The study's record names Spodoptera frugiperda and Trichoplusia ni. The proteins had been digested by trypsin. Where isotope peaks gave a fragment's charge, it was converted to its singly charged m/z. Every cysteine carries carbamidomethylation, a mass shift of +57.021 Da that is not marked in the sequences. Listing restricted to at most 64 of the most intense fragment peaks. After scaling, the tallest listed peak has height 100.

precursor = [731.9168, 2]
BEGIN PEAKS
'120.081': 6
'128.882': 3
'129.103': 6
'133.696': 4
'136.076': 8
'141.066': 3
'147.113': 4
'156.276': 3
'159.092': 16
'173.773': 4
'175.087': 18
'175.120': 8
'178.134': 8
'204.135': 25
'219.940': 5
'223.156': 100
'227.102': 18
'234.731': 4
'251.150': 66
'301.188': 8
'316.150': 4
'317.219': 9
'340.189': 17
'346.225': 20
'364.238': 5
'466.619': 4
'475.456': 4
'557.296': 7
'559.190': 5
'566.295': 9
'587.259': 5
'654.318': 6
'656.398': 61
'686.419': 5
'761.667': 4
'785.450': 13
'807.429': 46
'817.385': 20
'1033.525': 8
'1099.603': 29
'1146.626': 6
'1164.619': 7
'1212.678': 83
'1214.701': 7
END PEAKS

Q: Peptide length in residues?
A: Residues: 13.

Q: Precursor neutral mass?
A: Multiplying (m/z − 1.00728) by 2 gives a neutral mass of 1461.819 Da.

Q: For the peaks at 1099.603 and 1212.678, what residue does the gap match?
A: The match is leucine or isoleucine (L/I): gap 113.075, residue mass 113.084.

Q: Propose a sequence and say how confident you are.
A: HILSDLQPELLGK (prob. 99%)

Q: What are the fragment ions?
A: 147.113 y1 +K, 204.135 y2 +G, 317.219 y3 +L, 656.398 y6 +PEL, 1099.603 y10, 1212.678 y11 +L, 251.150 b2 +HI, 364.238 b3 +L, 566.295 b5 +SD, 340.189 b6++ +L, 807.429 b7 +Q, 1033.525 b9 +PE, 1146.626 b10 +L, 129.103 y1-H2O, 346.225 b3-H2O, 223.156 a2, 227.102 int. PE, 316.150 int. LSD

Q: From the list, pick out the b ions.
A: b2, b3, b5, b6, b7, b9 and b10.

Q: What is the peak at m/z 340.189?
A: m/z 340.189 is assigned as b6++, that is, the first 6 residues (HILSDL), charge 2+.

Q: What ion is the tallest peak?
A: m/z 223.156 corresponds to a2, i.e. the first 2 residues (HI), charge 1+, minus CO.